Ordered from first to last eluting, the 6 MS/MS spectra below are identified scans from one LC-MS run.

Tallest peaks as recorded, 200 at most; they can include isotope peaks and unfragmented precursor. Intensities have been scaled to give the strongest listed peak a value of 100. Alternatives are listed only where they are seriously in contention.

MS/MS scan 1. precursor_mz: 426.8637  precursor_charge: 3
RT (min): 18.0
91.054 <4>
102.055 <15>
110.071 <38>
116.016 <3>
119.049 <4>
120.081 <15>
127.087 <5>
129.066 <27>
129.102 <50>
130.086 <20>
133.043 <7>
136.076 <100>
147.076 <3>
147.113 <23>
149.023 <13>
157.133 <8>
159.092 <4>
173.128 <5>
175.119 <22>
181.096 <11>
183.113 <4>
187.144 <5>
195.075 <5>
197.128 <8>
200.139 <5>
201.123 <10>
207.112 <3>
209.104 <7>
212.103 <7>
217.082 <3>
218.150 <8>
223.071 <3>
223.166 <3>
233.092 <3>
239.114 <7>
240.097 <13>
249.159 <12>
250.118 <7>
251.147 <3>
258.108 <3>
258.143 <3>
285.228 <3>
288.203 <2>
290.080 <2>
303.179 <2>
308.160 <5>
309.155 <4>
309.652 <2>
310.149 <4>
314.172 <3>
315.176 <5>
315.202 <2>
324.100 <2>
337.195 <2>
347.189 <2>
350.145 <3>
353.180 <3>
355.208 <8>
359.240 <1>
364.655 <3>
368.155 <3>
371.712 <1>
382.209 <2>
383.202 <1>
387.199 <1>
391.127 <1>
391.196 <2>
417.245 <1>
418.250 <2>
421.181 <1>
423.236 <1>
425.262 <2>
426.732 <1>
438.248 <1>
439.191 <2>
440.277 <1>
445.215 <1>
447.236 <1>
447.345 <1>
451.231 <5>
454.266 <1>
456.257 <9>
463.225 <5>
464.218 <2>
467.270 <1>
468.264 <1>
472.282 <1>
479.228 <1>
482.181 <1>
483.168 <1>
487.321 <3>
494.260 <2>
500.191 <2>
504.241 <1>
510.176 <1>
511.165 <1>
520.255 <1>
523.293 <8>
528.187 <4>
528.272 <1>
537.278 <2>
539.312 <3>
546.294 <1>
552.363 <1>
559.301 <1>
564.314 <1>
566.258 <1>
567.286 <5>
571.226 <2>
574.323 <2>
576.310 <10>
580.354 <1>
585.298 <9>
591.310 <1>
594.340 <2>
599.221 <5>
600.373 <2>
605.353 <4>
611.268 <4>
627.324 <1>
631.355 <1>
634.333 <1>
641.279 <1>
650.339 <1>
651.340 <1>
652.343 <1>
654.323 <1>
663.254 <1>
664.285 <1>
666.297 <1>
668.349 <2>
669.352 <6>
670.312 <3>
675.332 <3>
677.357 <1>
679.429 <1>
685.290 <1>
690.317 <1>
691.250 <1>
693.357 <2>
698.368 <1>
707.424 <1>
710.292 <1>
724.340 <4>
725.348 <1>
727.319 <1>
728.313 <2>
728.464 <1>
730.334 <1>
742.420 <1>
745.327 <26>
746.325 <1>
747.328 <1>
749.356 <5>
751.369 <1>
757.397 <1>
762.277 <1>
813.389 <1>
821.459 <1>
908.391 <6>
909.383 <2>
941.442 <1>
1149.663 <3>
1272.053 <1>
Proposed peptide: EQLYC[Carbamidomethyl]ETHAK (99%)
Marked peaks: 136.08 = Imm-Y | 129.10 = y1-H2O | 110.07 = Imm-H | 745.33 = y6 | 147.11 = y1 | 130.09 = y1-NH3 | 102.06 = a1 | 240.10 = b2-H2O | 201.12 = y2-NH3 | 456.26 = y4 | 585.30 = y5 | 218.15 = y2 | 355.21 = y3 | 239.11 = int(TH) | 133.04 = Imm-C(cam) | 209.10 = int(HA) | 908.39 = y7 | 567.29 = y5-H2O | 200.14 = y2-H2O | 310.15 = int(THA) | 528.19 = int(C[Carbamidomethyl]ETH) | 368.16 = int(ETH) | 350.15 = int(ETH-H2O) | 258.11 = b2 | 353.18 = b3-H2O | 364.66 = y6-NH3++ | 439.19 = int(ETHA) | 290.08 = int(C[Carbamidomethyl]E) | 324.10 = int(YC[Carbamidomethyl]) | 337.20 = y3-H2O | 391.13 = int(C[Carbamidomethyl]ET) | 727.32 = y6-H2O | 438.25 = y4-H2O | 746.33 = y6 isotope | 747.33 = y6 2nd isotope

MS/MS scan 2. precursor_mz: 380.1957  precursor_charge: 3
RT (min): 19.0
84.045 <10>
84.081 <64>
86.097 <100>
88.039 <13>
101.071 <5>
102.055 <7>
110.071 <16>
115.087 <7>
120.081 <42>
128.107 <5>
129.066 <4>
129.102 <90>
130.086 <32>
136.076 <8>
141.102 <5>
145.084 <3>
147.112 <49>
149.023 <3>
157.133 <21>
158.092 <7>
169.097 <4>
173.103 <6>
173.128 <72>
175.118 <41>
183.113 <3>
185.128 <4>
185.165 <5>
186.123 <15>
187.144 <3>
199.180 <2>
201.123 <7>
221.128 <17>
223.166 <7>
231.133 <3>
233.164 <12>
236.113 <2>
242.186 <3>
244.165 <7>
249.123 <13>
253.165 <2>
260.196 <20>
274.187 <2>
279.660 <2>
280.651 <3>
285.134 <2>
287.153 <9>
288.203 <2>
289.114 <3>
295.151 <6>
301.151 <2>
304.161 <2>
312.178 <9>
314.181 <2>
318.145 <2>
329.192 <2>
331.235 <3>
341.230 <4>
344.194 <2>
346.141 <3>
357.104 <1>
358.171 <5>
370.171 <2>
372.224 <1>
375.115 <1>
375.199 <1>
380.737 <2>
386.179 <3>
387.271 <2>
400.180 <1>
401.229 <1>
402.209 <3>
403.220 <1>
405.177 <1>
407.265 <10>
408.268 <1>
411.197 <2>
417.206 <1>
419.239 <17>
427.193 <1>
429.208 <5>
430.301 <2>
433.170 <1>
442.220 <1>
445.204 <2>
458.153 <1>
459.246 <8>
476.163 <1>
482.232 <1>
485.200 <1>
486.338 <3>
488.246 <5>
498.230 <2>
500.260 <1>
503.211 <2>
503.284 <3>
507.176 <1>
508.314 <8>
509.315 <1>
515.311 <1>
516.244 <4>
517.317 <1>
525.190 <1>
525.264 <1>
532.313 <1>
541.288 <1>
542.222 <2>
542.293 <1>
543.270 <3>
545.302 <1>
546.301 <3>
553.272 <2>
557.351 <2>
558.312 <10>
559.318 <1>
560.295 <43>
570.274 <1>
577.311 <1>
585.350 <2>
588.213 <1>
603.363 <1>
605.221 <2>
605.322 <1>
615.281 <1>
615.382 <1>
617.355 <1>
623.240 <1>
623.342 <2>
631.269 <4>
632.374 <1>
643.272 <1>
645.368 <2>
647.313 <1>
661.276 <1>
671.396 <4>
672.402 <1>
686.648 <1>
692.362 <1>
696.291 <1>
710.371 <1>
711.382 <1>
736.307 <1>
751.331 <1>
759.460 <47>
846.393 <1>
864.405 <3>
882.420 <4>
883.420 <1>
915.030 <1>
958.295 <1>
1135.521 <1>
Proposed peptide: AGKGDSDTFIK (99%)
Marked peaks: 86.10 = Imm-L/I | 129.10 = y1-H2O | 84.08 = Imm-K-NH3 | 147.11 = y1 | 120.08 = b3-H2O++ | 130.09 = y1-NH3 | 260.20 = y2 | 88.04 = Imm-D | 407.27 = y3 | 312.18 = y5++ | 508.31 = y4 | 101.07 = a2 | 429.21 = b5 | 358.17 = int(GKGD) | 488.25 = a6 | 129.07 = b2 | 882.42 = y8 | 516.24 = b6 | 631.27 = b7 | 864.41 = y8-H2O | 242.19 = y2-H2O | 314.18 = b4 | 498.23 = b6-H2O | 623.34 = y5 | 301.15 = int(KGD) | 411.20 = b5-H2O | 710.37 = y6 | 692.36 = y6-H2O | 375.12 = int(GDSD) | 525.26 = y10-H2O++ | 605.32 = y5-H2O | 883.42 = y8 isotope | 408.27 = y3 isotope | 509.32 = y4 isotope

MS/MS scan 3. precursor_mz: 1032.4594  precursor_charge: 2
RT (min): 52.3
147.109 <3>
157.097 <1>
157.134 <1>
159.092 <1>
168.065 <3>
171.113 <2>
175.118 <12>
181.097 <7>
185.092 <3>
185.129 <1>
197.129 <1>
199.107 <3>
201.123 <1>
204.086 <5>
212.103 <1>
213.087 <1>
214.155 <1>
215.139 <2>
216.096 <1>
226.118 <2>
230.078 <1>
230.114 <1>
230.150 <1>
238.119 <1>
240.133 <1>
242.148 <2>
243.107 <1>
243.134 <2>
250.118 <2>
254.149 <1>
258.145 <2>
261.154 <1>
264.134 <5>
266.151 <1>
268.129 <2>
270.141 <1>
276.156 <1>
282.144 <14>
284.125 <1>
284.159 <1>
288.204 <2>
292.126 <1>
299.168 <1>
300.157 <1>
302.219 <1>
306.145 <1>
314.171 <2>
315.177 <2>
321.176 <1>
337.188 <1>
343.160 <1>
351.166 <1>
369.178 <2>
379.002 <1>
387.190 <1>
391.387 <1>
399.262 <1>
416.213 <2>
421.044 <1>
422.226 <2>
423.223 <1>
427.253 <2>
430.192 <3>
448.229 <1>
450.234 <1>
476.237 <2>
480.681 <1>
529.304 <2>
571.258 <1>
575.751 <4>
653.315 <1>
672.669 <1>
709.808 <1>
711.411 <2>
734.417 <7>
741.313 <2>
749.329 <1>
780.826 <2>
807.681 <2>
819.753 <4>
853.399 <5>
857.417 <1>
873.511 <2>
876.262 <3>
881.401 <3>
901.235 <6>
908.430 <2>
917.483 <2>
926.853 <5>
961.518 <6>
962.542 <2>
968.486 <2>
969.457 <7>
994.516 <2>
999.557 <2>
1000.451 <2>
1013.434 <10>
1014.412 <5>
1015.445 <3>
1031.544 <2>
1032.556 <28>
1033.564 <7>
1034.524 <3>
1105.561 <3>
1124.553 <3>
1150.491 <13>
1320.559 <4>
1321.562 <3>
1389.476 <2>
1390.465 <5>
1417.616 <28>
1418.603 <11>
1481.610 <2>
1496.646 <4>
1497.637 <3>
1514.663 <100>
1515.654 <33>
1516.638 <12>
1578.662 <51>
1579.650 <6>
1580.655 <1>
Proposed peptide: VSPTTPPSM[Oxidation]HC[Carbamidomethyl]GSC[Carbamidomethyl]GGFIR (90%)
Marked peaks: 1514.66 = y14-CH4SO | 1578.66 = y14 | 1515.65 = y14-CH4SO isotope | 1417.62 = y13-CH4SO | 282.14 = int(PPS) | 1150.49 = y10 | 175.12 = y1 | 1013.43 = y9 | 264.13 = int(PPS-H2O) | 853.40 = y8 | 575.75 = y10++ | 1320.56 = y12-CH4SO | 1321.56 = y12-CH4SO isotope | 1481.61 = y13 | 780.83 = y14-H2O++ | 288.20 = y2 | 741.31 = y13++ | 284.16 = b3 | 387.19 = int(SPTT) | 266.15 = b3-H2O | 300.16 = int(PTT)

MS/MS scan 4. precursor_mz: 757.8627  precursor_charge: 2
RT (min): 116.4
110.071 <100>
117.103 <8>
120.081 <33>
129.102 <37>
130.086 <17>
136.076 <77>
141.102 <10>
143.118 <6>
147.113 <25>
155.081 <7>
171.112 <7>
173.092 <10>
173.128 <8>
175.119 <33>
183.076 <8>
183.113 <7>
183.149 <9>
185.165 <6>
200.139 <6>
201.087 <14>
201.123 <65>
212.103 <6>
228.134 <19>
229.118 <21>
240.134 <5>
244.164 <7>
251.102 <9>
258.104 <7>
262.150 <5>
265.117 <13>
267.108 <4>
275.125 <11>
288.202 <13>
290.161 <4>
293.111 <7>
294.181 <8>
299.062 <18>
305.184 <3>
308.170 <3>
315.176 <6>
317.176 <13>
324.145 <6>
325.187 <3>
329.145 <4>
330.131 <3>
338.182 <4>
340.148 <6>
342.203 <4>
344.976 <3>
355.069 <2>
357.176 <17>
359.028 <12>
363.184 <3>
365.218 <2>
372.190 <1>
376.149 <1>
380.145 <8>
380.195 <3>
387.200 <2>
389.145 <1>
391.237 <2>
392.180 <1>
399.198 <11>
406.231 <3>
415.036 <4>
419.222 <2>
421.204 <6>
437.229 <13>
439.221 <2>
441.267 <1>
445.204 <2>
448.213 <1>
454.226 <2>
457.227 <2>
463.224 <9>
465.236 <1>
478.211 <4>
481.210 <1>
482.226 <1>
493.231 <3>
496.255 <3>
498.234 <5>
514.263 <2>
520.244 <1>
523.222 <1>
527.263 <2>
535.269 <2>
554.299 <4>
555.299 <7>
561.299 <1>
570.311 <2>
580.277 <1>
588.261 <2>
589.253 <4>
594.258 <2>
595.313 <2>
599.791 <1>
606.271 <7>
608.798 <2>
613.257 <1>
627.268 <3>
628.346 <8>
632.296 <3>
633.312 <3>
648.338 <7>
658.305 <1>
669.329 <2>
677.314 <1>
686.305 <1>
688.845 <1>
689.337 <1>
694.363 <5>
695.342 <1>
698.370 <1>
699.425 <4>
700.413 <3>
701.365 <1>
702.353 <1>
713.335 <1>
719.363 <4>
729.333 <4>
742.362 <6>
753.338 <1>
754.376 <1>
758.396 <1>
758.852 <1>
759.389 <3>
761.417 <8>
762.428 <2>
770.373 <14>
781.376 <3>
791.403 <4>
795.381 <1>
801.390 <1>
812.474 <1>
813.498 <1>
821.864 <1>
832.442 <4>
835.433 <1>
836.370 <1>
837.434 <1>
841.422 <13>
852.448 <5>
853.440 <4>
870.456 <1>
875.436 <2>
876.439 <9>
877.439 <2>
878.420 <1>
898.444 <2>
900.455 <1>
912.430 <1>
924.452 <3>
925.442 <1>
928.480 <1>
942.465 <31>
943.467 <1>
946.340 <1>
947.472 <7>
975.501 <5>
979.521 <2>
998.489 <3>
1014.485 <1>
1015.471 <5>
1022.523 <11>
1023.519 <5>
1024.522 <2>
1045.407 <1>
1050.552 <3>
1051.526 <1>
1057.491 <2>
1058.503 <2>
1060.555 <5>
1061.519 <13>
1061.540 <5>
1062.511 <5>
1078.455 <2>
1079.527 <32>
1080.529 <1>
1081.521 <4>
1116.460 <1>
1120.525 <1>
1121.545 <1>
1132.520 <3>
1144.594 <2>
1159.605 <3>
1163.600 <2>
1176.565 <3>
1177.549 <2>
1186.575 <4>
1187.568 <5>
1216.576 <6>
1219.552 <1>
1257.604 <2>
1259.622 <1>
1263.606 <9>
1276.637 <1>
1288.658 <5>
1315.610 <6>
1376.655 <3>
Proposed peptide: AQEYFDLSLGESR (99%)
Marked peaks: 136.08 = Imm-Y | 175.12 = y1 | 120.08 = Imm-F | 876.44 = y8 | 761.42 = y7 | 183.08 = b2-NH3 | 648.34 = y6 | 1315.61 = y11 | 1187.57 = y10 isotope | 262.15 = y2 | 329.15 = b3 | 1186.58 = y10 | 877.44 = y8 isotope | 561.30 = y5 | 658.31 = y11++ | 448.21 = y4 | 713.34 = y12-H2O++

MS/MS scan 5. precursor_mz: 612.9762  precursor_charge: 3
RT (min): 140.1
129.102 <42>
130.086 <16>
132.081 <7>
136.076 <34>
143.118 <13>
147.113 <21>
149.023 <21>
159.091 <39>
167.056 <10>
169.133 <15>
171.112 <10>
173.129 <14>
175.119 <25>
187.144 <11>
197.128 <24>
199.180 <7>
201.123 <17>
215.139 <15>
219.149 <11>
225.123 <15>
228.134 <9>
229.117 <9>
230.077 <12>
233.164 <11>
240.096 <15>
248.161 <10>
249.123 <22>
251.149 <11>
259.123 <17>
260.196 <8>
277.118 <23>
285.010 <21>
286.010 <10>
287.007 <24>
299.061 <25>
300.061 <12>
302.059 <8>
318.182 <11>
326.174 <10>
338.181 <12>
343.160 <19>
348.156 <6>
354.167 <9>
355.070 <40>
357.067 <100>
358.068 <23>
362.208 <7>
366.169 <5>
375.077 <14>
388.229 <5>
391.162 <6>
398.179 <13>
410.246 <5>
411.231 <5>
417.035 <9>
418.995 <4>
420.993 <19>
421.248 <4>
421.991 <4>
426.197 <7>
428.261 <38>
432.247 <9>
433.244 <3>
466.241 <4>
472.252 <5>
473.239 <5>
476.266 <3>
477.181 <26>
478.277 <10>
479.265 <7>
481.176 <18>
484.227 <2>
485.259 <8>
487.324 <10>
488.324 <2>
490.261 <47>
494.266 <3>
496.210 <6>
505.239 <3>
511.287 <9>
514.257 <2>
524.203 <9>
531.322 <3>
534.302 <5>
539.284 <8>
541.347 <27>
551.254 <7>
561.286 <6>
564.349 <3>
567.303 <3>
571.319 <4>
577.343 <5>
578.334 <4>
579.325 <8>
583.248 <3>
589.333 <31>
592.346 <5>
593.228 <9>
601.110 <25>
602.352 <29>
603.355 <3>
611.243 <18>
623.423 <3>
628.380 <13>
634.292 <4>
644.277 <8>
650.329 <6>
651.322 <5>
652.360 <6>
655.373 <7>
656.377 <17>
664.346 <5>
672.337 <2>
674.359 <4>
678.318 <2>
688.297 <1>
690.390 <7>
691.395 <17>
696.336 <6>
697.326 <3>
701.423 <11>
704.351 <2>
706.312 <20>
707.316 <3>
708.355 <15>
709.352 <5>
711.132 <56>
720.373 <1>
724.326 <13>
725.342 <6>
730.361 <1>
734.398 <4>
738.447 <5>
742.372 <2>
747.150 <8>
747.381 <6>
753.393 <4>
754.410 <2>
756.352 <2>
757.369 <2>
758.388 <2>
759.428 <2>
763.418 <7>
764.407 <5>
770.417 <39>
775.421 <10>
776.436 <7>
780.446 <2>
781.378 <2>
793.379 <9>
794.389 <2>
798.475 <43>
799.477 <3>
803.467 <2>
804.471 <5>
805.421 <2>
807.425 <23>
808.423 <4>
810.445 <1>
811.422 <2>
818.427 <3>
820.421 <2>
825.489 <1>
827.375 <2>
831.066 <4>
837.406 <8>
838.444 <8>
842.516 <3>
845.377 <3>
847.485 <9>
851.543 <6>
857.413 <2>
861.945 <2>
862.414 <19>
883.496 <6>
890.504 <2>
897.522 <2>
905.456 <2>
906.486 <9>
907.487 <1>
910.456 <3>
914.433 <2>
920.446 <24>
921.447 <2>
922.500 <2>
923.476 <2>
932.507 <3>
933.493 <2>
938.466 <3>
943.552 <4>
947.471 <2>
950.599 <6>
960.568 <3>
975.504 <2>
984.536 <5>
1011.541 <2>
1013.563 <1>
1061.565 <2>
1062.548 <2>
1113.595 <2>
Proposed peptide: DKNFELDLSWVGANTK (90%)
Marked peaks: 490.26 = y5 | 129.10 = y1-H2O | 159.09 = Imm-W | 589.33 = y6 | 147.11 = y1 | 862.41 = b7 | 130.09 = y1-NH3 | 248.16 = y2 | 775.42 = y7 | 837.41 = b15-NH3++ | 362.21 = y3 | 479.27 = y9-H2O++ | 747.38 = b6 | 473.24 = y5-NH3 | 472.25 = y5-H2O | 571.32 = y6-H2O | 634.29 = b5 | 845.38 = b7-NH3 | 505.24 = b4 | 433.24 = y4 | 758.39 = y7-NH3

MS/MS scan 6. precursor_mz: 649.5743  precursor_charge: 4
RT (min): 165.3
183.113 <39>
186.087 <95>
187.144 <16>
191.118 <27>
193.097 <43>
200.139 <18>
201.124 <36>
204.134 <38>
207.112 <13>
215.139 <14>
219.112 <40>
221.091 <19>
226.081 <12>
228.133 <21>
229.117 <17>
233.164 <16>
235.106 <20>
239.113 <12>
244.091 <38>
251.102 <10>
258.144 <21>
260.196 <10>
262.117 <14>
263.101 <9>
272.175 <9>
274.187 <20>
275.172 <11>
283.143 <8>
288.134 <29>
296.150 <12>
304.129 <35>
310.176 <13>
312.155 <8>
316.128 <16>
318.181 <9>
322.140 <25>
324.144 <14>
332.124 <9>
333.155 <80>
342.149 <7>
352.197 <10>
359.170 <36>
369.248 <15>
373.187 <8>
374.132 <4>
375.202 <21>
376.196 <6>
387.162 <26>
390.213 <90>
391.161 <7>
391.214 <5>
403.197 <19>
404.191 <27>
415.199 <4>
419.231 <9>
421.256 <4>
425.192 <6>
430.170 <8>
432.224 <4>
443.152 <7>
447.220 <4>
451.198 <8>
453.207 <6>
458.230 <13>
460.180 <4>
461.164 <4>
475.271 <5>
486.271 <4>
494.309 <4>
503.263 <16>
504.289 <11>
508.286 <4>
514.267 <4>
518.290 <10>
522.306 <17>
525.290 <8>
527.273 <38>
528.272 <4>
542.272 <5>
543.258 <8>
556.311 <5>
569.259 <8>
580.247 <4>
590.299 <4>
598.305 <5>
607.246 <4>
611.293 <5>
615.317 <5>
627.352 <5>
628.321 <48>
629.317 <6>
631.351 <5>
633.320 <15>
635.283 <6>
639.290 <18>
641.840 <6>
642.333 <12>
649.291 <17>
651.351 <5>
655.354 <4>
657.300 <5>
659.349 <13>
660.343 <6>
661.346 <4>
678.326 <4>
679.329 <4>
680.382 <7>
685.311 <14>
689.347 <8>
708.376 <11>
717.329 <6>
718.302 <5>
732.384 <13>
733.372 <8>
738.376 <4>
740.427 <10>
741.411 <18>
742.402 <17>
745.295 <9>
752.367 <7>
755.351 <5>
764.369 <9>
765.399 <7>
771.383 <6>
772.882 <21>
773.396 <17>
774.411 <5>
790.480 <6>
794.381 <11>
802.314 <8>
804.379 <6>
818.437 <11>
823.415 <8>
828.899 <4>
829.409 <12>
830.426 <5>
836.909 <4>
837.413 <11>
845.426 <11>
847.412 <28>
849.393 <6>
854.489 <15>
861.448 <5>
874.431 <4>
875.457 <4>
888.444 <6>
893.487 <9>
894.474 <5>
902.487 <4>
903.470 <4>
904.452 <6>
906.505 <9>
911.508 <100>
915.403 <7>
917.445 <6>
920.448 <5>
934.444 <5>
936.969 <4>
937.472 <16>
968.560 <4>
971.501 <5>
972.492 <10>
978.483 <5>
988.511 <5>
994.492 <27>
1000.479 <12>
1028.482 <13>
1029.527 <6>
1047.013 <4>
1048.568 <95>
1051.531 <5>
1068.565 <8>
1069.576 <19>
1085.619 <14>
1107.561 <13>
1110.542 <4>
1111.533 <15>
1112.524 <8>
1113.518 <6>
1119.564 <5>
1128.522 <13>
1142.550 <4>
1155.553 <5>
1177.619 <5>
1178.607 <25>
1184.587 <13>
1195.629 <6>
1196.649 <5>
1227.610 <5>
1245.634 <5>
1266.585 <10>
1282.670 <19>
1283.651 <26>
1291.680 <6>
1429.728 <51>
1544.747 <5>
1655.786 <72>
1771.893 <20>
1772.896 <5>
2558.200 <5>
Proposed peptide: ANFAVGYTVQDFSFHGLITHWGK (99%)
Marked peaks: 911.51 = y8 | 186.09 = b2 | 1048.57 = y9 | 390.21 = y3 | 333.16 = b3 | 1655.79 = y14-NH3 | 1429.73 = y12 | 628.32 = y5 | 193.10 = int(GY-CO) | 219.11 = int(FA) | 183.11 = int(TV-H2O) | 244.09 = int(QD) | 527.27 = y4 | 204.13 = y2 | 201.12 = int(TV) | 304.13 = int(GYT-H2O) | 191.12 = int(FA-CO) | 404.19 = b4 | 387.16 = b4-NH3 | 1178.61 = y10-NH3 | 322.14 = int(GYT) | 772.88 = y13++ | 375.20 = int(FAVG) | 228.13 = int(VQ) | 235.11 = int(FS) | 1771.89 = y15 | 1282.67 = y11 | 221.09 = int(GY) | 200.14 = int(VQ-CO) | 741.41 = y6 | 316.13 = b3-NH3 | 187.14 = int(IT-CO) | 503.26 = b5 | 854.49 = y7 | 633.32 = y11-NH3++ | 215.14 = int(IT) | 324.14 = int(HW) | 262.12 = int(NF) | 207.11 = int(FS-CO) | 239.11 = int(TH) | 296.15 = int(HW-CO) | 352.20 = int(ITH) | 263.10 = int(DF) | 318.18 = int(FAV) | 764.37 = y13-NH3++ | 419.23 = y7-NH3++ | 543.26 = b6-NH3 | 373.19 = y3-NH3 | 391.16 = int(QDF) | 376.20 = a4 | 641.84 = y11++ | 1195.63 = y10 | 425.19 = int(THW) | 391.21 = y3 isotope | 1177.62 = y10-H2O | 611.29 = y5-NH3 | 1772.90 = y15 isotope | 542.27 = b6-H2O | 432.22 = int(NFAV) | 421.26 = int(HGLI) | 936.97 = y16++ | 836.91 = y14++ | 528.27 = y4 isotope | 1047.01 = y18++

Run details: The sample was prepared from Schistosoma mansoni. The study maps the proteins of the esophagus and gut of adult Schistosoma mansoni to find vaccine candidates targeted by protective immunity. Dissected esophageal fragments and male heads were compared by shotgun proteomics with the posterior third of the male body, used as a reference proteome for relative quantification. The sample: material: male head; time: adult, 45 days after mouse infection; sex: male. Cleavage enzyme: trypsin.